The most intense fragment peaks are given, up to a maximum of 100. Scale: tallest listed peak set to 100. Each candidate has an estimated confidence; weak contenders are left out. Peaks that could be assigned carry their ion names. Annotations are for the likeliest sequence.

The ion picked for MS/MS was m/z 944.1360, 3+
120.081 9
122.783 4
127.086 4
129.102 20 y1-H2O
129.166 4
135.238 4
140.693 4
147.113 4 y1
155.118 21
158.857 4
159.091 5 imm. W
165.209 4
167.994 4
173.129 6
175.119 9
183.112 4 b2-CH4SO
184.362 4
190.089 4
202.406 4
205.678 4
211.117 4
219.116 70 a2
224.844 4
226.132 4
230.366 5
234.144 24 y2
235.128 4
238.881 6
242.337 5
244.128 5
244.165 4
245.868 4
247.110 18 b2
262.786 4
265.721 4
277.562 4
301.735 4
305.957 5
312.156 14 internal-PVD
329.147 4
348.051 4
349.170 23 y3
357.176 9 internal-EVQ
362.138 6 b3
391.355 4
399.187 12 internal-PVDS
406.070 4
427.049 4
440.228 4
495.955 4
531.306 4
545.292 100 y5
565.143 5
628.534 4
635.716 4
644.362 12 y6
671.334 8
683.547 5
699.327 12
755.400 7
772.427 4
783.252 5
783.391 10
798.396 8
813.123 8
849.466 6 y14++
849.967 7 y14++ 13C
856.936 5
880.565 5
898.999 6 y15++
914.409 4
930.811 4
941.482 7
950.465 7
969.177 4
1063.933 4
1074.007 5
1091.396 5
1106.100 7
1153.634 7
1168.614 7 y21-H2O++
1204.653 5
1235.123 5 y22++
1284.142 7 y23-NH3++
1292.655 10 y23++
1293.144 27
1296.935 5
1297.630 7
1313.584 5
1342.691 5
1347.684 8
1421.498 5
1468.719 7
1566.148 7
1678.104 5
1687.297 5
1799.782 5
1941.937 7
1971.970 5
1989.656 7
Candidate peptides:
* M[Oxidation]VDDGSGEVQVWRIENLELVPVDSK [90%]
Molecular formula: C122H196N32O43S
Mass error: +0.2 ppm
Bond coverage: 9 of 24
From protein: Villin-1 (VIL1, P09327)
Protein positions: 392-416
Organism: Homo sapiens

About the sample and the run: The origin of the sample is Homo sapiens. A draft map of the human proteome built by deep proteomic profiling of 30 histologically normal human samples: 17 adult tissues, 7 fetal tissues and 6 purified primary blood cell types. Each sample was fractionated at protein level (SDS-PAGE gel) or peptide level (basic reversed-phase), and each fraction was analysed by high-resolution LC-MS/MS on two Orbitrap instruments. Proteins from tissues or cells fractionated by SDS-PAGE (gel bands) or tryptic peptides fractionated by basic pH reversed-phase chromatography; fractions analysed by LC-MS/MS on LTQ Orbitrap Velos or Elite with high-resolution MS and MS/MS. The protease here was trypsin. Ion dissociation was performed by HCD.